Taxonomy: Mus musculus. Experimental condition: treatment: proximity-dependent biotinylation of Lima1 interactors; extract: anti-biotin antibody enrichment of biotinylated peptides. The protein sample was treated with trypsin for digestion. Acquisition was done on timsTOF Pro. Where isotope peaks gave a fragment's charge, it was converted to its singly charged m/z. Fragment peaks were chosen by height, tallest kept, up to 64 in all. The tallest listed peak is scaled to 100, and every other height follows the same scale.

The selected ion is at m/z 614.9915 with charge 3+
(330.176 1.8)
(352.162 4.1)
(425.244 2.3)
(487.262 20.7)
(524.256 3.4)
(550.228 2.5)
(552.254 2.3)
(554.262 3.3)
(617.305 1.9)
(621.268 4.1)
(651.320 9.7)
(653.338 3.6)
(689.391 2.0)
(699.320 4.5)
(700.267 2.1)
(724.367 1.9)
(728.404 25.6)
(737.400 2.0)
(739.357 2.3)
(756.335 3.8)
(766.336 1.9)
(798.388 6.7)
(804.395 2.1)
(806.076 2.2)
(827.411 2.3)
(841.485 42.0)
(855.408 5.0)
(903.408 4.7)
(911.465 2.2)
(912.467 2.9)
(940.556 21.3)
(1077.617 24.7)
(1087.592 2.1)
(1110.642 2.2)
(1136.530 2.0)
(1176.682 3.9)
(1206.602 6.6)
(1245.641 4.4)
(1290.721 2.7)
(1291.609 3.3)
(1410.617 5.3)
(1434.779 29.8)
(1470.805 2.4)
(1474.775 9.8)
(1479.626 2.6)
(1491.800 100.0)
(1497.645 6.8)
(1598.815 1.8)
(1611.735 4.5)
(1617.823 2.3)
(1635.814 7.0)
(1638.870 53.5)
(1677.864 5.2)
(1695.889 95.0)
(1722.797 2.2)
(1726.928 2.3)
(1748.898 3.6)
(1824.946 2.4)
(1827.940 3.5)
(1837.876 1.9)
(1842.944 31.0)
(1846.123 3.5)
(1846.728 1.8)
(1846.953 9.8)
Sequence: FGFGGSNVHVILQPNTR (99%)
PTMs: none
Formula: C83H127N25O23
Calculated monoisotopic mass: 1841.9537 Da
Bond coverage: 11 of 16
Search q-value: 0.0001
Source protein: Fatty acid synthase (Fasn, P19096)
Protein positions: 393-409
Specificity: one end was not made by the enzyme
Fragment assignments: y4 487.262 | y6 728.404 | y7 841.485 | y8 940.556 | y9 1077.617 | y10 1176.682 | y11 1290.721 | y13 1434.779 | y14 1491.800 | y15 1638.870 | y16 1695.889 | b3 352.162 | b9 903.408 | y14-NH3 1474.775 | y14-H2O 2+ 737.400